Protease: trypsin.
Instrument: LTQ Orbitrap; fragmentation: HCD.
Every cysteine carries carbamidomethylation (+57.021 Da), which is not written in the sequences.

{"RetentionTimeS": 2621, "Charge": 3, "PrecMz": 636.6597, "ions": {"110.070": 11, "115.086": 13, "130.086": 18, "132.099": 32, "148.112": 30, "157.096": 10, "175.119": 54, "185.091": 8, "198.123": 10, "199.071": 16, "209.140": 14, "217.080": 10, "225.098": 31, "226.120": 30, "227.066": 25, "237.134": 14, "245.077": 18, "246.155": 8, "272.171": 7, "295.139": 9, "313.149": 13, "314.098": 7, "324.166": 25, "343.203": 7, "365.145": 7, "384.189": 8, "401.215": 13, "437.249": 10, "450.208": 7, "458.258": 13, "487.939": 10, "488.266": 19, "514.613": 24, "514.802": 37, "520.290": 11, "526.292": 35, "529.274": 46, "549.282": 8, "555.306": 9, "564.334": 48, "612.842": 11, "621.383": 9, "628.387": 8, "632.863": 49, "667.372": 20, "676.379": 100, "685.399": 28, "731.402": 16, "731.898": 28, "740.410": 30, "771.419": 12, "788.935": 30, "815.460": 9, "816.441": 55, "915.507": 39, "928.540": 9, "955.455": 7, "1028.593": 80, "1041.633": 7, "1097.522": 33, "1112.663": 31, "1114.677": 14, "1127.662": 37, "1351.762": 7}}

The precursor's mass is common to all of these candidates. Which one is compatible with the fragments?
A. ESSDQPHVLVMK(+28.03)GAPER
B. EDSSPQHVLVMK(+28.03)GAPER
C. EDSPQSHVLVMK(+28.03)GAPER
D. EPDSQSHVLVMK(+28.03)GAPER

Pick C, EDSPQSHVLVMK(+28.03)GAPER. Matched b and y ions by option: 14 for A, 15 for B, 18 for C and 16 for D.

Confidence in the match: very likely
Identified fragments:
110.070	H immonium
157.096	SP-CO internal
175.119	y1
185.091	SP internal
198.123	PQ-CO internal
209.140	HV-CO internal
217.080	a2
225.098	SH internal
226.120	PQ internal
227.066	b2-H2O
237.134	HV internal
245.077	b2
295.139	SPQ-H2O internal
313.149	SPQ internal
314.098	b3-H2O
324.166	SHV internal
343.203	y6++
384.189	y3-NH3
401.215	y3
437.249	SHVL internal
450.208	PQSH internal
458.258	y8++
514.802	y9++
526.292	y14+++
529.274	y5
549.282	PQSHV internal
555.306	y15+++
564.334	y10++
632.863	y11++
667.372	y12-H2O++
676.379	y12++
685.399	y6
731.402	y13-H2O++
731.898	y13-NH3++
740.410	y13++
788.935	y14++
816.441	y7
915.507	y8
1028.593	y9
1127.662	y10
1351.762	y12